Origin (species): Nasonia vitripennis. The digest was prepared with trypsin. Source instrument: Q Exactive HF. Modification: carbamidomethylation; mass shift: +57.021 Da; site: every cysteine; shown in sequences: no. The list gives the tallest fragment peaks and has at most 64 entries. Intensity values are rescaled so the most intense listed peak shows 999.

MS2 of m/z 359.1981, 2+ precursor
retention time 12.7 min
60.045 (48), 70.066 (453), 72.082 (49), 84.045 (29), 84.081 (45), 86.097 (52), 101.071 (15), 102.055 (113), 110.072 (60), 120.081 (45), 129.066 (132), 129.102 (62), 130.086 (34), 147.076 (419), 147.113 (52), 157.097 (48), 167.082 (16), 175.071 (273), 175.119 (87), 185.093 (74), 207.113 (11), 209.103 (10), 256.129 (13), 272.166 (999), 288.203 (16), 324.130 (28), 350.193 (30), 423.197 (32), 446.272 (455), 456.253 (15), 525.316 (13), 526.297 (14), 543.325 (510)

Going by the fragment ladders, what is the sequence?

The precursor has m/z 359.1981 and charge 2+, which gives a neutral mass of 716.382 Da.

y series, reading in from the C-terminus, initial value water plus a proton (19.018):
y1 175.119: +156.101 = R
y2 288.203: +113.084 = L/I
y4 446.272: +158.069 = a gap, perhaps A + S, or G + T
y5 543.325: +97.053 = P
MH+ exceeds the last y ion by 174.06, corresponding to a mass that would fit S + S

Partial sequence: [174.06 Da]P[158.069 Da]LR. L stands for leucine or isoleucine, which have the same mass.

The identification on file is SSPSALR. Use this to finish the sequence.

- SS: calculated 174.064, observed 174.06
- SA: calculated 158.069, observed 158.069
Calculated mass 716.382 Da; observed 716.382 Da.

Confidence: fairly high
Fragment annotation: 272.166 y5(2+), 543.325 y5, 446.272 y4, 70.066 imm P, 147.076 a2, 175.071 b2, 175.119 y1, 185.093 internal SP, 86.097 imm L/I, 60.045 a1, 157.097 internal SP-CO, 350.193 precursor-H2O(2+), 167.082 internal SP-H2O, 288.203 y2, 526.297 y5-NH3, 256.129 internal PSA, 525.316 y5-H2O